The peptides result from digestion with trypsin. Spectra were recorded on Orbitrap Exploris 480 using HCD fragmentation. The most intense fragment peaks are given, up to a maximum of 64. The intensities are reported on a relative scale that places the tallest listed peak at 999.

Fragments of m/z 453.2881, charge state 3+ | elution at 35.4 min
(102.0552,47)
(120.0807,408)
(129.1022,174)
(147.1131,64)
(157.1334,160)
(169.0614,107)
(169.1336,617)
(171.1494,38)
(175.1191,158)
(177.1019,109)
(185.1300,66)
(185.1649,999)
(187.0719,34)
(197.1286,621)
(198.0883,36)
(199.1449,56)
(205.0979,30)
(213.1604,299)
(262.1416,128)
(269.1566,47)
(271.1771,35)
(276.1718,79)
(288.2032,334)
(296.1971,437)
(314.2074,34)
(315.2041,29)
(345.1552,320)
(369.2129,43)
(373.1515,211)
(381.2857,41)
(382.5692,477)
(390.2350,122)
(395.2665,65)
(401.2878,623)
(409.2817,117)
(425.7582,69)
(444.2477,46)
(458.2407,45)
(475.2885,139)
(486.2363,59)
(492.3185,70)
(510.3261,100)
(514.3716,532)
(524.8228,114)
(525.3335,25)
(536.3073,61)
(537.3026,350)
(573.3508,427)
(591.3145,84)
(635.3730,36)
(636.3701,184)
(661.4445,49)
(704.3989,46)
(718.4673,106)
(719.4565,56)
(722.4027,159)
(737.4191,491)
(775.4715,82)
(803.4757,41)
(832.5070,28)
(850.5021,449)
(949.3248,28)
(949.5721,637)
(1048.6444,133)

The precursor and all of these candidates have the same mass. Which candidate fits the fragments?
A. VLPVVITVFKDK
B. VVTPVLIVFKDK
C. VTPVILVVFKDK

A
Matched b and y ion counts: 17 for A, 7 for B and 7 for C.

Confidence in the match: 99%
Peak assignments:
  120.0807 imm. F
  129.1022 y1-H2O
  147.1131 y1
  169.1336 internal-PV-CO
  171.1494 internal-VV-CO
  185.1649 a2
  197.1286 internal-PV
  199.1449 internal-VV
  213.1604 b2
  262.1416 y2
  269.1566 y4++
  276.1718 internal-FK
  296.1971 internal-PVV
  314.2074 internal-VIT
  369.2129 y6++
  381.2857 a4
  382.5692 y10+++
  390.2350 y3
  409.2817 b4
  425.7582 y7++
  475.2885 y8++
  510.3261 internal-PVVIT
  524.8228 y9++
  537.3026 y4
  573.3508 y10++
  636.3701 y5
  737.4191 y6
  850.5021 y7
  949.5721 y8
  1048.6444 y9